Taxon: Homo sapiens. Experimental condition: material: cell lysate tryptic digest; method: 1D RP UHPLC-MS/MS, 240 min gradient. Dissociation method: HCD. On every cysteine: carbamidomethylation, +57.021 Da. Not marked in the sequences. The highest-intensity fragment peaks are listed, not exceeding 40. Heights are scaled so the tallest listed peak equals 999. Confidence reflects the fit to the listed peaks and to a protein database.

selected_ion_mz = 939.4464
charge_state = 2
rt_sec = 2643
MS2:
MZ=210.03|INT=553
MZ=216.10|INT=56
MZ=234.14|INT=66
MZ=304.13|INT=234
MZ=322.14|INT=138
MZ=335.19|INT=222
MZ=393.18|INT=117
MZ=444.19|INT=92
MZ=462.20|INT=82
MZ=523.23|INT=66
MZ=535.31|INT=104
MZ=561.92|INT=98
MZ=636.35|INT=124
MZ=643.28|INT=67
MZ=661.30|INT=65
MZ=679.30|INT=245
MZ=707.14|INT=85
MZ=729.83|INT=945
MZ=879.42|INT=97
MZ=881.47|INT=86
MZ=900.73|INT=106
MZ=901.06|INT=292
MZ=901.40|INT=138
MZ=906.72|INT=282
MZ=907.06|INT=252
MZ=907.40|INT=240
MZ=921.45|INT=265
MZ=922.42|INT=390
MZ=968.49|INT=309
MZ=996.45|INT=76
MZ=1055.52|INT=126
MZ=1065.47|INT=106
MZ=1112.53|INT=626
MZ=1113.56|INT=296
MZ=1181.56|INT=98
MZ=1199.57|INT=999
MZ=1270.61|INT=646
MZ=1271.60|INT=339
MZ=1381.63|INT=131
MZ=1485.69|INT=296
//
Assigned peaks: 234.14 [y2 +SK]; 335.19 [y3 +T]; 535.31 [y5 +TV]; 636.35 [y6 +T]; 881.47 [y9 +SSA]; 968.49 [y10 +S]; 1055.52 [y11 +S]; 1112.53 [y12 +G]; 1199.57 [y13 +S]; 1270.61 [y14 +A]; 1485.69 [y16 +SQ]; 322.14 [b3 +SSF]; 393.18 [b4 +A]; 679.30 [b7 +SQA]; 1181.56 [y13-H2O]; 1381.63 [y15-NH3]; 304.13 [b3-H2O]; 462.20 [b5-H2O]; 661.30 [b7-H2O]; 216.10 [int SQ]
Peptide call: SSFASQASGSSSSATTVTSK
Chance of being right: 99%
Other contenders: none
PTMs: none | Elemental formula: C75H124N22O34 | Monoisotopic mass: 1876.8650 Da | Precursor mass error: +7.0 ppm | Matched intensity: 50% | Order not shown by the fragments: S1-F3, S5-Q6, S12-A14, T16-V17, S19-K20